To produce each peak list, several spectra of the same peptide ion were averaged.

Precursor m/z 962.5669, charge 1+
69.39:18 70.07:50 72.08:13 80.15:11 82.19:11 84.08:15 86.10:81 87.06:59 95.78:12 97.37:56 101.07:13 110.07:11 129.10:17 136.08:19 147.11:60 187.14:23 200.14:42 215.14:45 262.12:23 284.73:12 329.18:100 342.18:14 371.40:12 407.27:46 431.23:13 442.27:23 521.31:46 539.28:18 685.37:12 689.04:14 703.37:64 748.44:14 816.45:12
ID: TLNLNFIK
Assignment confidence: 0.99
Theoretical neutral mass: 961.5597 Da
Explained intensity: 69%
Order not fixed by the main ion series: T1-L2
Assigned peaks:
147.11,y1
407.27,y3
521.31,y4
748.44,y6
215.14,b2
329.18,b3
442.27,b4
703.37,b6
816.45,b7
129.10,y1-H2O
539.28,b5-NH3
685.37,b6-H2O
187.14,a2
262.12,NF internal
342.18,NLN internal
84.08,imm. K-NH3
86.10,imm. L/I
87.06,imm. N

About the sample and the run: Source species: Escherichia coli. The experiment used HCD for fragmentation.